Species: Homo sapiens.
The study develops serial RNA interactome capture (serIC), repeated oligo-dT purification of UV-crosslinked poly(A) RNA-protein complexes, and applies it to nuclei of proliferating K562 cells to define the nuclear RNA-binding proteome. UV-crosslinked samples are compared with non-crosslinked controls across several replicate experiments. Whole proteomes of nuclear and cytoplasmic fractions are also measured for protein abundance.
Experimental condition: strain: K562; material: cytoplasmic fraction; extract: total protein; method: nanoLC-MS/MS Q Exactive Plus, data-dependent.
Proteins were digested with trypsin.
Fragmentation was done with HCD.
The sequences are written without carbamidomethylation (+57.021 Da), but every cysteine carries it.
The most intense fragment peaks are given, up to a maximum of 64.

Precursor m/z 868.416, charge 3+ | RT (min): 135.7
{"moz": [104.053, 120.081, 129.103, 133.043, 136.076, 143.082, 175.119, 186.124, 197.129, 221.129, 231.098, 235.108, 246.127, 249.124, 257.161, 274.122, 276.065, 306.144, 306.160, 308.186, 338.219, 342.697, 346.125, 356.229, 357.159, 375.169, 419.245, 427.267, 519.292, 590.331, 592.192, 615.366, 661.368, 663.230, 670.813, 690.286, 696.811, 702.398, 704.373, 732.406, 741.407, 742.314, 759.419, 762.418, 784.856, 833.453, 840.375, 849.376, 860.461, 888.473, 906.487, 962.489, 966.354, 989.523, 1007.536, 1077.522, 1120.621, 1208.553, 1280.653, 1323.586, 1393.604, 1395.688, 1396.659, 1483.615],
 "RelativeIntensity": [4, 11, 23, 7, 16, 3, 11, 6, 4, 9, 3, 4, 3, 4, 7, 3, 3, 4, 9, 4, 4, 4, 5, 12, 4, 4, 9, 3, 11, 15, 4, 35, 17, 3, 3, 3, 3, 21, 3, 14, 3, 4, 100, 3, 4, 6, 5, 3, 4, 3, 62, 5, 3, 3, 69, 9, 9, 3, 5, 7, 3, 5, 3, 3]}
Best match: AGKVYAAATEDMDCLTFGSPVLMR [confident]
Intensity explained: 90%; Organism: Homo sapiens; Measured neutral mass: 2602.226 Da; Order not shown by the fragments: A1-K3, P20-V21
What each peak is:
mz,ion
104.053,M immonium
120.081,F immonium
133.043,C(cam) immonium
136.076,Y immonium
143.082,internal AA
175.119,y1
186.124,internal GK
197.129,internal PV
221.129,internal TF-CO
231.098,internal TE
235.108,internal YA
246.127,internal CL-CO
249.124,internal TF
257.161,b3
274.122,internal CL
276.065,internal DC
306.144,internal YAA
306.160,y2
308.186,y5(2+)
338.219,b4-H2O
342.697,y6-H2O(2+)
346.125,internal TED
356.229,b4
357.159,internal CLT-H2O
375.169,internal CLT
419.245,y3
519.292,b5
590.331,b6
615.366,y5
661.368,b7
702.398,y6
732.406,b8
741.407,y7-H2O
742.314,b14(2+)
759.419,y7
833.453,b9
840.375,b16-H2O(2+)
849.376,b16(2+)
888.473,y8-H2O
906.487,y8
962.489,b10
989.523,y9-H2O
1007.536,y9
1077.522,b11
1120.621,y10
1208.553,b12
1280.653,y11
1323.586,b13
1395.688,y12
1483.615,b14